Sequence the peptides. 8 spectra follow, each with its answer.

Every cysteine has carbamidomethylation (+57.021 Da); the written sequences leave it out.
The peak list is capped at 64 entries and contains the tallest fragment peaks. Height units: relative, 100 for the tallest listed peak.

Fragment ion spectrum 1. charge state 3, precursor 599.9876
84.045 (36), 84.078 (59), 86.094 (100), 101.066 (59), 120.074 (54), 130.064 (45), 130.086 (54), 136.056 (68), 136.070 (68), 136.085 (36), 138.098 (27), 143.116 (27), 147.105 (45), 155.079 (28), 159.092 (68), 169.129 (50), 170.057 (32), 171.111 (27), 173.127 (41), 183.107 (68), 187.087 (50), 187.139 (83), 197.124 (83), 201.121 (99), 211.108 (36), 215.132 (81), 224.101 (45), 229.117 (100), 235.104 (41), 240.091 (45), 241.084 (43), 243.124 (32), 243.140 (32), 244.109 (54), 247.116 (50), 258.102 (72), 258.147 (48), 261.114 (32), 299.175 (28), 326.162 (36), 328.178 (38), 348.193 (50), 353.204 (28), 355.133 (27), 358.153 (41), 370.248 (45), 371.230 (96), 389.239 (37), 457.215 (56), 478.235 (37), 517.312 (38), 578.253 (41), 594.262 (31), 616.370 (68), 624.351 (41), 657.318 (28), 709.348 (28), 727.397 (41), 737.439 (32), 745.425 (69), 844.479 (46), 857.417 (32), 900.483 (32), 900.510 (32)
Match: VTIEGWNGPVEVEQIK
Reliability: 0.90
Identified fragments: {"Imm-E-H2O": 84.05, "Imm-L/I": 86.09, "y1-NH3": 130.09, "Imm-W": 159.09, "a2": 173.13, "b2": 201.12, "int(GWN)": 358.15, "y3-H2O": 370.25, "y3-NH3": 371.23, "y5": 616.37, "y6-H2O": 727.40, "y7": 844.48, "b8": 857.42}

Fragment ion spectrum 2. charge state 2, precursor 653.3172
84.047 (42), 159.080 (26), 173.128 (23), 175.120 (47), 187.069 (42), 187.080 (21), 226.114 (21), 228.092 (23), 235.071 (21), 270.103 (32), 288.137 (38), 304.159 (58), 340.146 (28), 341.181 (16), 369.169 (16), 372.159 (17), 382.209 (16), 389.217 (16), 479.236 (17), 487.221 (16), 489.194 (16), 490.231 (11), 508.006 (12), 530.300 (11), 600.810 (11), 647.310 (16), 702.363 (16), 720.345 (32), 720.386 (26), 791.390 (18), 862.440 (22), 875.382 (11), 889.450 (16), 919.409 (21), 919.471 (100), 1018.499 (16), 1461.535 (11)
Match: GETVGAALTSDER
Reliability: 0.99
Identified fragments: {"y1": 175.12, "b2": 187.07, "b3-H2O": 270.10, "y2": 304.16, "b4-H2O": 369.17, "y4-NH3": 489.19, "y6": 720.35, "y7": 791.39, "y8": 862.44, "y10": 1018.50}

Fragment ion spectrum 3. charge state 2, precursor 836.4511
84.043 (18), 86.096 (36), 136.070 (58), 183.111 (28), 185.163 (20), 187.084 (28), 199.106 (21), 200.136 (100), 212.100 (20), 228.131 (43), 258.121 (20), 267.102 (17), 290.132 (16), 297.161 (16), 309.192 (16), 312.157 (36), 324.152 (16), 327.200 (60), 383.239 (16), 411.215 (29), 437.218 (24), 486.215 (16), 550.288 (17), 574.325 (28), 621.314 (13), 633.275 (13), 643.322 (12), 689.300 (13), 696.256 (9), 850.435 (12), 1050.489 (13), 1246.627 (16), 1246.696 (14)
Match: NIVVPVDVFDAGLADK
Reliability: 0.90
Identified fragments: {"Imm-L/I": 86.10, "a2": 200.14, "b2": 228.13, "b3-H2O": 309.19, "int(PVD)": 312.16, "b3": 327.20, "y6": 574.33, "y12": 1246.63}

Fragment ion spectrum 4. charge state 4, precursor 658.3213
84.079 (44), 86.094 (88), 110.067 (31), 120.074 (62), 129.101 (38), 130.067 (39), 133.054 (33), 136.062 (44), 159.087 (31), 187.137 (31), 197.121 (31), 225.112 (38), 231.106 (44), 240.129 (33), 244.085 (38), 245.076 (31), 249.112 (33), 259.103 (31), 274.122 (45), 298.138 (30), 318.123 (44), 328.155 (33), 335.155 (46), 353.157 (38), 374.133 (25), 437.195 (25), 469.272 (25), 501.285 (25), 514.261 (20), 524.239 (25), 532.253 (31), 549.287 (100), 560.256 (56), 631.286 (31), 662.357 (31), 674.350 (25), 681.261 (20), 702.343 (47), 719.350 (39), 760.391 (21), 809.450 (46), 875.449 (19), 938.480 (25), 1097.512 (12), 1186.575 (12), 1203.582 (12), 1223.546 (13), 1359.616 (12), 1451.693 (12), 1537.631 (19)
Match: [Gln->pyro-Glu]-QRYEAAKDEEFTLQEFLTICR
Reliability: 0.90
Identified fragments: {"Imm-L/I": 86.09, "y2-NH3": 318.12, "y2": 335.16, "y4-NH3": 532.25, "y4": 549.29, "b4": 560.26, "b5": 631.29, "y5": 662.36, "y6": 809.45, "y7": 938.48}

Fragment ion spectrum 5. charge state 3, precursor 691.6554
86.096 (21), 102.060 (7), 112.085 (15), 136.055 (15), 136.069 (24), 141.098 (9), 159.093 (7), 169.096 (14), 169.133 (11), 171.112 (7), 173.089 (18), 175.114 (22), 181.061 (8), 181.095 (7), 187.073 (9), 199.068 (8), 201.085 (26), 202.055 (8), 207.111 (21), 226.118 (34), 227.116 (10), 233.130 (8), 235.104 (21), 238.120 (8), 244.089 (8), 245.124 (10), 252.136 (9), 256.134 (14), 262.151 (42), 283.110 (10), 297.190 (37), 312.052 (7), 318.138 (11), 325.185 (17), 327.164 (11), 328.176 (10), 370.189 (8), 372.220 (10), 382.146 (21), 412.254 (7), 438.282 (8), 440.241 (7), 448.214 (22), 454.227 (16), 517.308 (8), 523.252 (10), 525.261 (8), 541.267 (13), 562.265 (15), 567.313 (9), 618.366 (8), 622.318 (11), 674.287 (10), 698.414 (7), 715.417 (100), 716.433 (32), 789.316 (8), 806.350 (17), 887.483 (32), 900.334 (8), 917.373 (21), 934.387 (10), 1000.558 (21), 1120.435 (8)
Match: AELPAGVESVADQDENGESR
Reliability: 0.90
Identified fragments: {"Imm-L/I": 86.10, "a2": 173.09, "b2": 201.09, "int(PAG)": 226.12, "y2-NH3": 245.12, "y2": 262.15, "int(PAGV)": 325.19, "y4": 448.21, "int(PAGVE)": 454.23, "y5": 562.27, "y6-NH3": 674.29, "y7-NH3": 789.32, "y8-NH3": 917.37, "y8": 934.39, "y10": 1120.44}

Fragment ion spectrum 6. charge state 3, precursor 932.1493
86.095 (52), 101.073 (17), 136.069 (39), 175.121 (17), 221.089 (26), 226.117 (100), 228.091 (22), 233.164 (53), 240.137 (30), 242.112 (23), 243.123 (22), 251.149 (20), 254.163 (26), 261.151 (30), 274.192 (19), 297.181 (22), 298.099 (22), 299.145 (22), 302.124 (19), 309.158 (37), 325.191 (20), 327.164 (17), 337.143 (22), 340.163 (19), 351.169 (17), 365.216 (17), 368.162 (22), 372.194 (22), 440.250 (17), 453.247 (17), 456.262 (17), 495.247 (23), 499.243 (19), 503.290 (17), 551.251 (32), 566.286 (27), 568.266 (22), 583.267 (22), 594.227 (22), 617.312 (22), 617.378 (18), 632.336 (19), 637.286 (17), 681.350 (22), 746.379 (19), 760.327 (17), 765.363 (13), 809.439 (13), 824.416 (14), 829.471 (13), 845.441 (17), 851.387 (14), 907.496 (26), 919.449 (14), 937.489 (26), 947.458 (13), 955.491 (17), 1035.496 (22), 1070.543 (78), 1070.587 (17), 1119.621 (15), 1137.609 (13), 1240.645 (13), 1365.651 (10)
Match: LFGYAQSGLLSASSATGLPQVENLENK
Reliability: 0.90
Identified fragments: {"Imm-L/I": 86.10, "Imm-Q": 101.07, "a2": 233.16, "y2": 261.15, "int(PQV)": 325.19, "int(FGY)": 368.16, "y3-H2O": 372.19, "y4": 503.29, "y6": 746.38, "b8": 824.42, "y7": 845.44, "b9-H2O": 919.45, "b9": 937.49, "y8-H2O": 955.49, "y9": 1070.54, "b11": 1137.61, "y11": 1240.65, "b14-NH3": 1365.65}

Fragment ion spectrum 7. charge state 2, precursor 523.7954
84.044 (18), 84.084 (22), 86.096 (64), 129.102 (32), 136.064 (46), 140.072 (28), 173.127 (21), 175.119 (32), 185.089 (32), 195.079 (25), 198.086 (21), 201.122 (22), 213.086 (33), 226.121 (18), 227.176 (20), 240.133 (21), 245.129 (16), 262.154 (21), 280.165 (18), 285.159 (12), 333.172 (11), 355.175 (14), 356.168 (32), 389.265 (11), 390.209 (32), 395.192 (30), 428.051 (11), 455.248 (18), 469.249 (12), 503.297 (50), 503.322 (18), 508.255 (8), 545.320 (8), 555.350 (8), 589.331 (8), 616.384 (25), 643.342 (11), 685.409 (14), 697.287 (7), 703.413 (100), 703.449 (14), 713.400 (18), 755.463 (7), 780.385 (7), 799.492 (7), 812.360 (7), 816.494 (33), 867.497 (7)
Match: ETLSLLQSR
Reliability: 0.99
Identified fragments: {"Imm-E-H2O": 84.04, "Imm-L/I": 86.10, "y1": 175.12, "b2-H2O": 213.09, "int(LL)": 227.18, "y2-NH3": 245.13, "y2": 262.15, "y3": 390.21, "y4": 503.30, "y5": 616.38, "y6-H2O": 685.41, "y6": 703.41, "y7": 816.49}

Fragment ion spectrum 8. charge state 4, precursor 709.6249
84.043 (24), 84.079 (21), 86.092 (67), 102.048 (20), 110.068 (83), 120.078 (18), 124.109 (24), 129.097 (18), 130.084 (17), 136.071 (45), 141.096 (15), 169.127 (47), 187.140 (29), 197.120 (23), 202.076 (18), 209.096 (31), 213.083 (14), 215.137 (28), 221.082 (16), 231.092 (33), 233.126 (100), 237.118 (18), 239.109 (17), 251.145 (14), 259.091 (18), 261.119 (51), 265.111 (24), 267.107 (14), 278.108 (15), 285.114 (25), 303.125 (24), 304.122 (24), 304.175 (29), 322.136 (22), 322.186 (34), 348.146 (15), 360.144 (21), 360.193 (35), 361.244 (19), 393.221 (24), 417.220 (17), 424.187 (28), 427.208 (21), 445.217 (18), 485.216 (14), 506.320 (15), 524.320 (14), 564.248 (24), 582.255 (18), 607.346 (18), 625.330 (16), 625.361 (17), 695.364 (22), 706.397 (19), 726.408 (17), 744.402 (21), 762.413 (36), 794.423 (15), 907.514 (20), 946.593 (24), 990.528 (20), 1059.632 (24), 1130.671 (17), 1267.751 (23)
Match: M[Oxidation]IYGTLTEELSNTVHALALHTYTIK
Reliability: 0.90
Identified fragments: {"y1-NH3": 130.08, "y5-H2O^2": 304.18, "b3-CH4SO": 360.19, "y3": 361.24, "b3": 424.19, "b5-H2O": 564.25, "b5": 582.26, "y5-H2O": 607.35, "y5": 625.36, "y6-H2O": 744.40, "y6": 762.41, "y9": 1059.63, "y10": 1130.67}

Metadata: The biological material was derived from Klebsiella pneumoniae. Cleaved with trypsin. Tandem mass spectra were obtained on TripleTOF 5600.